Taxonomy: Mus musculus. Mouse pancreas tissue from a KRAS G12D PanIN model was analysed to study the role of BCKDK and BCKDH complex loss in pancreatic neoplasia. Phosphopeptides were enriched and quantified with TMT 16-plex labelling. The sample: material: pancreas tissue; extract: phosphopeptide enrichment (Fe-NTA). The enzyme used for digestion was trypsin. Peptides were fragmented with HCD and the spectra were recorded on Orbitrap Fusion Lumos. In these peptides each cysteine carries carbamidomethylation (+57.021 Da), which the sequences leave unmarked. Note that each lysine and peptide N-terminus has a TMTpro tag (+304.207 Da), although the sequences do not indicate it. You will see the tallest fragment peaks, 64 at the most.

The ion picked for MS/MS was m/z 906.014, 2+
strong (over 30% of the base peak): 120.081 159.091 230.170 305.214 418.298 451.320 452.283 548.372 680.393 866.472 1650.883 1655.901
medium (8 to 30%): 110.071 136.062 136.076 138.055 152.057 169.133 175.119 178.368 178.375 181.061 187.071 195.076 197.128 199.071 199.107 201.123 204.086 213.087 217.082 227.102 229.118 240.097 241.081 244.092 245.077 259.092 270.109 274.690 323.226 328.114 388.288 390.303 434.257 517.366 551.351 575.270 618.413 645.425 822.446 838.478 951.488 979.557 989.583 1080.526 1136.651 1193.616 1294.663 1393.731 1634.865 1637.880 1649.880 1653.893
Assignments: [(175.12, "y1+ +R"), (822.45, "y7+"), (951.49, "y8+ +E"), (1080.53, "y9+ +E"), (1193.62, "y10+ +L"), (1294.66, "y11+ +T"), (1393.73, "y12+ +V"), (418.30, "b1+ +L"), (517.37, "b2+ +V"), (618.41, "b3+ +T"), (989.58, "b6+ +LEE"), (1136.65, "b7+ +F"), (390.30, "a1+"), (120.08, "imm F"), (305.21, "whole tag")]
Possible identities:
1) LVTLEEFLASTQR	99%
Modifications: only the fixed ones; Calculated monoisotopic mass: 1810.0161 Da; Protein: Nucleobindin-1 (Nucb1, Q02819); Residues: 310-322; Protein's organism: Mus musculus; Neutral mass: 1810.013 Da; Order not shown by the fragments: L8-Q12